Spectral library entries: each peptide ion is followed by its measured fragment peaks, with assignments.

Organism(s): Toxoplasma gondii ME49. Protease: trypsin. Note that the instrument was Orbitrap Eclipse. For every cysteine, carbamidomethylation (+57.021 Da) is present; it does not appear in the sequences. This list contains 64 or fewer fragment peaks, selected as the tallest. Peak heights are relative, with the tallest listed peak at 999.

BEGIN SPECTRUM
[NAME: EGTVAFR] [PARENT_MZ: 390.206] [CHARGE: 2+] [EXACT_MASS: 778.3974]
m/e | Rel. Int. | Ion
--- | --- | ---
666.310 | 116 | 
650.361 | 118 | y6
595.275 | 58 | 
593.339 | 81 | y5
565.309 | 393 | 
548.282 | 90 | 
547.299 | 47 | 
520.277 | 68 | 
492.292 | 273 | y4
480.245 | 57 | 
437.251 | 115 | 
409.245 | 37 | 
393.224 | 999 | y3
376.199 | 83 | y3-17
358.188 | 38 | 
353.182 | 41 | 
341.182 | 69 | 
323.172 | 360 | 
322.187 | 274 | y2
306.701 | 94 | 
305.161 | 83 | y2-17
292.130 | 38 | 
276.155 | 40 | 
274.188 | 46 | 
274.153 | 47 | 
274.121 | 37 | 
270.108 | 42 | b3-18
258.145 | 81 | int GTV
247.107 | 69 | 
246.182 | 60 | 
235.144 | 43 | 
225.123 | 39 | 
224.103 | 86 | 
219.113 | 39 | 
215.139 | 83 | 
204.134 | 59 | 
201.124 | 74 | 
197.129 | 124 | 
191.118 | 75 | 
187.144 | 542 | 
175.119 | 548 | y1
173.129 | 127 | 
171.113 | 36 | 
169.061 | 72 | b2-18
159.077 | 36 | a2
158.092 | 85 | y1-17
157.133 | 51 | 
155.118 | 66 | 
147.113 | 216 | 
143.118 | 51 | 
141.066 | 68 | 
136.076 | 106 | 
130.086 | 137 | 
129.102 | 178 | 
120.081 | 150 | imm(F)
116.071 | 40 | 
110.071 | 109 | 
102.055 | 129 | a1
101.071 | 177 | 
86.096 | 698 | 
84.081 | 154 | 
84.044 | 263 | imm(E-18)
74.060 | 120 | imm(T)
72.081 | 317 | imm(V)
END SPECTRUM
Confidence: 0.99

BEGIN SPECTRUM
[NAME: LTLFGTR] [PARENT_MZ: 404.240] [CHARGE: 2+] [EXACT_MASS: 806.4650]
m/e | Rel. Int. | Ion
--- | --- | ---
790.457 | 160 | 
704.372 | 42 | 
694.387 | 291 | y6
677.371 | 161 | 
676.373 | 29 | y6-18
660.347 | 52 | 
650.359 | 22 | 
593.341 | 449 | y5
576.318 | 25 | y5-17
549.316 | 90 | 
547.298 | 29 | 
480.257 | 382 | y4
478.279 | 34 | 
463.230 | 53 | y4-17
386.239 | 35 | 
348.191 | 23 | 
333.188 | 144 | y3
316.162 | 64 | y3-17
310.212 | 25 | b3-18
308.172 | 123 | 
305.092 | 61 | 
298.151 | 26 | 
261.161 | 21 | int LF
259.141 | 37 | y2-17
251.151 | 25 | 
249.160 | 24 | 
248.070 | 46 | 
233.165 | 62 | int LF-28
232.141 | 33 | 
223.156 | 32 | 
215.139 | 114 | b2
215.115 | 28 | 
214.082 | 184 | 
213.032 | 25 | 
201.124 | 21 | 
199.180 | 45 | 
197.129 | 115 | b2-18
195.088 | 139 | 
187.144 | 255 | a2
178.061 | 43 | 
175.119 | 179 | y1
173.129 | 100 | 
169.134 | 26 | 
167.092 | 34 | 
158.092 | 71 | y1-17
157.061 | 44 | 
152.107 | 39 | 
147.113 | 46 | 
143.118 | 22 | 
142.123 | 115 | 
136.075 | 68 | 
130.086 | 25 | 
129.102 | 56 | 
120.081 | 135 | imm(F)
115.087 | 34 | 
112.087 | 27 | imm(R-17)
110.071 | 143 | 
105.065 | 44 | 
104.053 | 20 | 
86.096 | 999 | imm(L/I)
84.081 | 50 | 
84.044 | 28 | 
74.060 | 26 | imm(T)
72.081 | 58 | 
END SPECTRUM
Confidence: 0.99